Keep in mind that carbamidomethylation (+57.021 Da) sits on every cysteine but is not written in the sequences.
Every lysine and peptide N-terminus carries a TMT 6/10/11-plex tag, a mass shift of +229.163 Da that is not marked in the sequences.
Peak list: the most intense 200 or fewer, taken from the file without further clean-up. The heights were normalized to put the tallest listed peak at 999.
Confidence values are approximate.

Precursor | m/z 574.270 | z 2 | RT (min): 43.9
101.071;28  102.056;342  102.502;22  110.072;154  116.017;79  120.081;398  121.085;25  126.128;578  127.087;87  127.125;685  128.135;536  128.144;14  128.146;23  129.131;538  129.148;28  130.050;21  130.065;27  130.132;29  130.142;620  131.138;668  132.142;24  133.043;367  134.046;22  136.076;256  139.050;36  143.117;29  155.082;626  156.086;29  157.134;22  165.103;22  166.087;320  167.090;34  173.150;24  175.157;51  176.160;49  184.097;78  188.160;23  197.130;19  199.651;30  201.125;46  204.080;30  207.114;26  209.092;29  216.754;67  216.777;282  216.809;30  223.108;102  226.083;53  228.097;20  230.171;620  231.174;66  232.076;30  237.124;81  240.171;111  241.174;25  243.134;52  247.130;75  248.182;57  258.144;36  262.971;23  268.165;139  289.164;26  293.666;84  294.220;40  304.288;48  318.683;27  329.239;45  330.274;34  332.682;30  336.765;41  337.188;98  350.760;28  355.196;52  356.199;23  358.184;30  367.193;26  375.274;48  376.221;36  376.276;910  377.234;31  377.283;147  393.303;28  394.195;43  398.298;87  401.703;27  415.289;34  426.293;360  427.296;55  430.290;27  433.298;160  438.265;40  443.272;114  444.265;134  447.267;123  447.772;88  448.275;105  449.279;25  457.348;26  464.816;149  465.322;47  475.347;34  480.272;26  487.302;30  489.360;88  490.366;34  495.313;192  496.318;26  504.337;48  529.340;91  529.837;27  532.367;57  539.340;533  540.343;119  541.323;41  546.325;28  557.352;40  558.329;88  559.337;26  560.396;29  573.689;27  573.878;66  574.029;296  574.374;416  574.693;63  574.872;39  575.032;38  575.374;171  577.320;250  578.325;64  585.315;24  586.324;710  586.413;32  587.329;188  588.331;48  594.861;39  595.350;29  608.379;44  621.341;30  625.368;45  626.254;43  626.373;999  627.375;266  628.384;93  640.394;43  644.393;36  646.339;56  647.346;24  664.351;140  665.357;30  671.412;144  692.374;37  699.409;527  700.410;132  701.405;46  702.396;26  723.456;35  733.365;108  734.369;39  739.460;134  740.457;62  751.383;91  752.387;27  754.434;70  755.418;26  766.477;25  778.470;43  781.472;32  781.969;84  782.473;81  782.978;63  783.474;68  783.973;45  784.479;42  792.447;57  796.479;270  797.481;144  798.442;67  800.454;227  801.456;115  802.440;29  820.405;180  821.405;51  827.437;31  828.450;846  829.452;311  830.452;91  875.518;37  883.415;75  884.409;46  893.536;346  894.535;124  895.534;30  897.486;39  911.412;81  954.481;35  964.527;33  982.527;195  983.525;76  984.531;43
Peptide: FAESSCAF 90%
Modified residues: only the fixed ones; Theoretical neutral mass: 1146.5219 Da; Backbone bonds with an ion: 6 of 7; Source protein: Somatotropin (Gh1, P01244); Position in protein: 209-216; Protein's organism: Rattus norvegicus; Residues whose order the peaks leave open: A2-E3
Peak assignments:
102.056  imm(E)
120.081  imm(F)
121.085  imm(F) iso1
126.128  reporter
127.125  reporter
128.135  reporter
129.131  reporter
130.132  reporter
130.142  reporter
131.138  reporter
132.142  reporter iso1
133.043  imm(C(cam))
134.046  imm(C(cam)) iso1
166.087  y1
167.090  y1 iso1
230.171  cleaved tag
231.174  cleaved tag iso1
237.124  y2
377.234  b1
577.320  b3
578.325  b3 iso1
646.339  b4-H2O
647.346  b4-H2O iso1
664.351  b4
665.357  b4 iso1
733.365  b5-H2O
734.369  b5-H2O iso1
751.383  b5
752.387  b5 iso1
883.415  a6
911.412  b6

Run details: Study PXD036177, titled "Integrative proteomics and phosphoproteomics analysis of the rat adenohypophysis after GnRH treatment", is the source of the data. Species: Rattus norvegicus. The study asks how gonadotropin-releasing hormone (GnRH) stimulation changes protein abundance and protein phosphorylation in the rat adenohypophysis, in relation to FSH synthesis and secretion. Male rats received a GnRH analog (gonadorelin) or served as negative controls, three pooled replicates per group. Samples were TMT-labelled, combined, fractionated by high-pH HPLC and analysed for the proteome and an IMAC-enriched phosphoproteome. The sample: material: adenohypophysis; multiplexed conditions: negative control and GnRH (gonadorelin) treated. Enzymatic digestion was performed using trypsin. Data were collected with HCD fragmentation on Q Exactive HF.